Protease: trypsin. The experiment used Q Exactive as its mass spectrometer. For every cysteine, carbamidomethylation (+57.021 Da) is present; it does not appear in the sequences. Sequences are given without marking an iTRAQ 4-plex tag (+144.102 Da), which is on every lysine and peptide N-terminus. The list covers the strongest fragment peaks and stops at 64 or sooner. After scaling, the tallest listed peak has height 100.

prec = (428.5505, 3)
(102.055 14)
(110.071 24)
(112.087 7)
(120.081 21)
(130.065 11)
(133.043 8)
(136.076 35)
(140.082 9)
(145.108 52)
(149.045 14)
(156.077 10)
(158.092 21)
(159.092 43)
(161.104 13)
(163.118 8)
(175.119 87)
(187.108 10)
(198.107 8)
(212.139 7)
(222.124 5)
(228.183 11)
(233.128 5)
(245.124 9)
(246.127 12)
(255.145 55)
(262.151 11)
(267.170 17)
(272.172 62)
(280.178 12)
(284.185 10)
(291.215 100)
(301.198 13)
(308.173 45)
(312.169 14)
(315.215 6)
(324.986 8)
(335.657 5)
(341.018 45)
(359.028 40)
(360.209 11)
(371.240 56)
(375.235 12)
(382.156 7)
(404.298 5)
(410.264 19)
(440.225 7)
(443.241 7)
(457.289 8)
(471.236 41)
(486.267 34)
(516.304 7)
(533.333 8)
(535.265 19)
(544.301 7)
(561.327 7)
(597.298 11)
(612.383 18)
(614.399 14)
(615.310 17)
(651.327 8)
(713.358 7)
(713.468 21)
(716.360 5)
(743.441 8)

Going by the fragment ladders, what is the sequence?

Precursor at m/z 428.5505 and 3+, hence neutral mass 1282.630 Da.

y series (read from the C-terminus; start 19.018, water plus a proton):
y1 175.119: +156.101 = R
y2 272.172: +97.053 = P
y3 371.240: +99.068 = V
y4 486.267: +115.027 = D
y5 615.310: +129.043 = E
y6 716.360: +101.050 = T
Final y -> MH+: 567.28 = an unread stretch

Here is the b series, read from the N-terminus and starting from a proton (1.007):
b1 308.173: +307.166 = Y with the terminal +144.10
b2 471.236: +163.063 = Y

The complement of y 716.360 lies 97.05 from b 471.236: P

Peptide match YYPTEDVPR; calc. mass 1282.632 Da.

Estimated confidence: 0.99
Annotation:
mz,ion
102.06,imm E
112.09,imm R-NH3
136.08,imm Y
145.11,tag ion
158.09,y(1)-NH3
175.12,y(1)
255.15,y(2)-NH3
272.17,y(2)
280.18,a(1)
308.17,b(1)
371.24,y(3)
443.24,a(2)
471.24,b(2)
486.27,y(4)
597.30,y(5)-H2O
615.31,y(5)
651.33,b(4)-H2O
716.36,y(6)